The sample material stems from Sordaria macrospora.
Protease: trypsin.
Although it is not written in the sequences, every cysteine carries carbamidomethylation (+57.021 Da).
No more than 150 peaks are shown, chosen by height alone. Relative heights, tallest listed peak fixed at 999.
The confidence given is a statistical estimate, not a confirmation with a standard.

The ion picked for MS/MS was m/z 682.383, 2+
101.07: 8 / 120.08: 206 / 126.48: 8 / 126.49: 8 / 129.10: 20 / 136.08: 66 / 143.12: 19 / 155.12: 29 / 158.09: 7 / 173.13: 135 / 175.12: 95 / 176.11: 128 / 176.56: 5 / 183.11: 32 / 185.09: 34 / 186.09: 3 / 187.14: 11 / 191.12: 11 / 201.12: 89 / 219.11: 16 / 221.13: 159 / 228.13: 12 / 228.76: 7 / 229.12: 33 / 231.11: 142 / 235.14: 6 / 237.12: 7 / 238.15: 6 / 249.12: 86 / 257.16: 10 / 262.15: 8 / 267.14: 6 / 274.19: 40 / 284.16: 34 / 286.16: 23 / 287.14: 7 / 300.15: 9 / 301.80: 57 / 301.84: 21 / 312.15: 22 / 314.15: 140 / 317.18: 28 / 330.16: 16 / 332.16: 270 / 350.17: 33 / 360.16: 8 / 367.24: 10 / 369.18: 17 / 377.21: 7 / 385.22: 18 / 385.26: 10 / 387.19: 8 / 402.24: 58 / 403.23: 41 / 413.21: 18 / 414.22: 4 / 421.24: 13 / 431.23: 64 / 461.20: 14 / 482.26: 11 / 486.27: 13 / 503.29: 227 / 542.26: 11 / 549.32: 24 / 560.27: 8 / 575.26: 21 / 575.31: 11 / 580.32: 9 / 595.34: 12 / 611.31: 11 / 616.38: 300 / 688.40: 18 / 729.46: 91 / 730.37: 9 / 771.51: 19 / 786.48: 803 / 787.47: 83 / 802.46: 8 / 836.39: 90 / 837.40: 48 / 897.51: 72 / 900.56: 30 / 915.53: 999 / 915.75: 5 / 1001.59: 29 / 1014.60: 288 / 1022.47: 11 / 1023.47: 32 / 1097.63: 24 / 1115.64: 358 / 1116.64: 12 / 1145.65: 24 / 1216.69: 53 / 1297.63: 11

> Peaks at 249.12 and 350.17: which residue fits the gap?
Observed difference: 101.05. Matching residue: threonine (T). Residue mass: 101.05.

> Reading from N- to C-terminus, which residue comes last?
Arginine, i.e. R.

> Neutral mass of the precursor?
That works out to 1362.751 Da: (m/z − 1.00728) × 2.

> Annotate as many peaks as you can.
y1 +R = 175.12, y2 +V = 274.19, y3 +Q = 402.24, y4 +T = 503.29, y5 +L = 616.38, y6 +L = 729.46, y7 +G = 786.48, y8 +E = 915.53, y9 +V = 1014.60, y10 +T = 1115.64, y11 +T = 1216.69, b2 +FT = 249.12, b3 +T = 350.17, y1-NH3 = 158.09, y2-NH3 = 257.16, y3-NH3 = 385.22, y4-NH3 = 486.27, y8-H2O = 897.51, y10-H2O = 1097.63, y10-H2O++ = 549.32, b2-H2O = 231.11, b3-H2O = 332.16, b4-H2O = 431.23, b5-H2O = 560.27, b7-H2O = 730.37, a2 = 221.13, internal-TV-CO = 173.13, internal-TV-H2O = 183.11, internal-TV = 201.12, internal-QV = 228.13, internal-VE = 229.12, internal-EGL = 300.15, internal-TVE-H2O = 312.15, internal-TVE = 330.16, imm Q = 101.07, imm F = 120.08, y10 isotope = 1116.64

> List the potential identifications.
{"FTTVEGLLTQVR": "near certain, 99%"}

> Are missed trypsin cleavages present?
No missed cleavages.

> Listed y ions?
y1, y2, y3, y4, y5, y6, y7, y8, y9, y10 and y11.

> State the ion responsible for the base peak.
At m/z 915.53 the ion is y8, which denotes the last 8 residues (EGLLTQVR), charge 1+.